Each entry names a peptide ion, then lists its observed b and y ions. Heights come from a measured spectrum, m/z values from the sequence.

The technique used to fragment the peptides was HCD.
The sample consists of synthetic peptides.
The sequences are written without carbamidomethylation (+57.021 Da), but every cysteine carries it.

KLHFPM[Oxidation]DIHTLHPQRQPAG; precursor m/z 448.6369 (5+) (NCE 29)
147.076[2] y2
190.126[3] b3 2+
242.186[3] b2
244.129[6] y3
263.660[2] b4 2+
377.204[100] y7 2+
379.195[2] b9 3+
379.245[22] b3
385.705[2] b6 2+
412.878[1] b10 3+
414.555[13] y11 3+
443.218[16] b7 2+
445.733[9] y8 2+
452.249[25] y12 3+
490.592[5] y13 3+
496.259[2] b12 3+
499.760[5] b8 2+
502.275[1] y9 2+
526.314[4] b4
528.289[10] y5
539.604[2] y14 3+
552.799[16] y10 2+
568.289[3] b9 2+
571.955[35] y15 3+
618.813[4] b10 2+
620.977[5] y16 3+
621.329[14] y11 2+
656.347[11] y6
675.355[3] b11 2+
677.871[2] y12 2+
735.384[5] y13 2+
753.400[23] y7
808.902[2] y14 2+
885.429[1] b7
890.459[2] y8

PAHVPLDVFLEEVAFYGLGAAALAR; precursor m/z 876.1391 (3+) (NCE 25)
175.119[4] y1
246.156[7] y2
359.240[6] y3
405.224[7] b4
430.277[16] y4
501.314[20] y5
572.352[22] y6
609.830[18] b11 2+
629.373[76] y7
674.351[64] b12 2+
723.885[44] b13 2+
730.388[5] b7
742.457[19] y8
759.404[60] b14 2+
799.478[100] y9
829.457[6] b8
832.938[19] b15 2+
914.469[12] b16 2+
942.980[25] b17 2+
962.542[53] y10
976.525[7] b9
999.522[13] b18 2+
1028.033[5] b19 2+
1063.552[5] b20 2+
1089.609[5] b10
1109.610[41] y11
1180.647[48] y12
1279.716[6] y13
1347.694[6] b12
1517.800[7] b14

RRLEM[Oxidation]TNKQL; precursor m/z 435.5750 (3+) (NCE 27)
132.102[5] y1
157.108[1] b2 2+
260.160[4] y2
278.172[2] b4 2+
402.213[1] b6 2+
459.235[21] b7 2+
523.282[100] b8 2+
587.311[9] b9 2+
750.381[1] y6